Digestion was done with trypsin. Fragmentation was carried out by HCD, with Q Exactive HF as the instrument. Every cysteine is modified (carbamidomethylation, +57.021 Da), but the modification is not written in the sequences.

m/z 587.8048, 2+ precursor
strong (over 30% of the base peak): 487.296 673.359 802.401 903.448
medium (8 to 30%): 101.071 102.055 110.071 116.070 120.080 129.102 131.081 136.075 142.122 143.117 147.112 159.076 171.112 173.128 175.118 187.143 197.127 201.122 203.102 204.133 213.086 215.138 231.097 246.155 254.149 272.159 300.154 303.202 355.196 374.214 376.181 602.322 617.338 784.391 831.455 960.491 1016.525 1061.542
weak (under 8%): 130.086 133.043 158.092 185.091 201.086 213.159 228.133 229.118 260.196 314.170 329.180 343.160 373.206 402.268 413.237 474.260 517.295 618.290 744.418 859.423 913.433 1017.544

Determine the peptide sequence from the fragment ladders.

Neutral precursor mass: 1173.595 Da, from m/z 587.8048 at charge 2+.

From a start of water plus a proton (19.018), the y ions read from the C-terminal end:
y1 175.118: +156.100 = R
y2 246.155: +71.037 = A
y3 374.214: +128.059 = Q
y4 487.296: +113.082 = L/I
y5 602.322: +115.026 = D
y6 673.359: +71.037 = A
y7 802.401: +129.042 = E
y8 903.448: +101.047 = T
y9 1016.525: +113.077 = L/I
Spacing between the final y ion and MH+: 158.08 = tentatively A + S, or G + T, order unknown

b series, N-terminal end first, starting from the mass of a proton (1.007):
b2 159.076: +158.069 = tentatively A + S, or G + T, order unknown
b3 272.159: +113.083 = L/I
b4 373.206: +101.047 = T

These singly charged ions give only part of the sequence: [gap 158.069]LTEADLQAR. I and L are not distinguished.

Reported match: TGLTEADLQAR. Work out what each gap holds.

158.069 = TG (calculated 158.069)
The whole peptide comes to 1173.599 Da, against 1173.595 measured.

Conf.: 0.99
Fragment assignments:
101.071: imm(Q)
102.055: imm(E)
131.081: a2
143.117: int(GL-CO)
158.092: y1-NH3
159.076: b2
171.112: int(GL)
175.118: y1
187.143: int(LT-CO)
197.127: int(LT-H2O)
201.086: int(EA)
201.122: int(DL-CO)
203.102: int(TE-CO)
213.086: int(TE-H2O)
215.138: int(LT)
229.118: int(DL)
231.097: int(TE)
246.155: y2
254.149: b3-H2O
272.159: b3
300.154: int(ADL)
355.196: b4-H2O
373.206: b4
374.214: y3
487.296: y4
602.322: y5
673.359: y6
784.391: y7-H2O
802.401: y7
903.448: y8
1016.525: y9